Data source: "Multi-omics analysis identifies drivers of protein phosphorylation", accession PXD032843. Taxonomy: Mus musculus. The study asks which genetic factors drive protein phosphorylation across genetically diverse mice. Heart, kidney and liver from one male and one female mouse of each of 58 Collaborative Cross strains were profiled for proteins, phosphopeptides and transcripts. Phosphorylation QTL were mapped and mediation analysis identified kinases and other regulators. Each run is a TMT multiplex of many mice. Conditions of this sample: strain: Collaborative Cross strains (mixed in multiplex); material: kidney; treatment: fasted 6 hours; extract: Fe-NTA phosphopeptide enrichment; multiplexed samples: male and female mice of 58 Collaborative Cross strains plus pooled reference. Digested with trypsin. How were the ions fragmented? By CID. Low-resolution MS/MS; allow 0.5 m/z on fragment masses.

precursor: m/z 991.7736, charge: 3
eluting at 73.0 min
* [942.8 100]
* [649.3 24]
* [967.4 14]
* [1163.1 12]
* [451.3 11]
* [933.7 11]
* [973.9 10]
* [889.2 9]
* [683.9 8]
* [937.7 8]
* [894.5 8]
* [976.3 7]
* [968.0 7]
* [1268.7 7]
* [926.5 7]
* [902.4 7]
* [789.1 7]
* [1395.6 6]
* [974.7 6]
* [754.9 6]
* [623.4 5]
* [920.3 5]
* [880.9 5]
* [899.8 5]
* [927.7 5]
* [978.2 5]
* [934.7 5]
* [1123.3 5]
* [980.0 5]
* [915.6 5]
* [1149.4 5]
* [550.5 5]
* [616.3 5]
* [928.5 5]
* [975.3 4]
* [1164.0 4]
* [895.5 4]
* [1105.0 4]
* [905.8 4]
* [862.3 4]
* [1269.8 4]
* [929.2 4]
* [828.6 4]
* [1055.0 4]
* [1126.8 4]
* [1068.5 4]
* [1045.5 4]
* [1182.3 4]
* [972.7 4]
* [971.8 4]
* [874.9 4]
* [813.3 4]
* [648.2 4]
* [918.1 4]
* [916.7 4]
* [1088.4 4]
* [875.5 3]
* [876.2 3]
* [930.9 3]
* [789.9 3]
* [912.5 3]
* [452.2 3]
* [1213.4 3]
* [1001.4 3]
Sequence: (tmtpro)-MNVPETM(ox)NEVLDMS(ph)DDEGDK(tmtpro)
ID confidence: 95%
Modifications: a TMTpro tag on the N-terminus, oxidation on M7, phosphorylation on S14 and a TMTpro tag on K20
Molecular formula: C106[13C]14H196N25[15N]4O49PS3
Share of listed intensity explained: 18%
Backbone bonds with an ion: 8 of 19
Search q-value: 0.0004
Protein's organism: Mus musculus
Precursor neutral mass: 2972.299 Da
Order taken from the database: M1-V3, P4-E5, T6-E9, D12-M13, S14-E17, G18-D19
Assigned peaks: 649.3 = b3; 1163.1 = y17^2; 451.3 = y1; 683.9 = b9^2; 1395.6 = y9; 754.9 = y10^2; 623.4 = y3; 1149.4 = y7; 875.5 = b5; 452.2 = y1 13C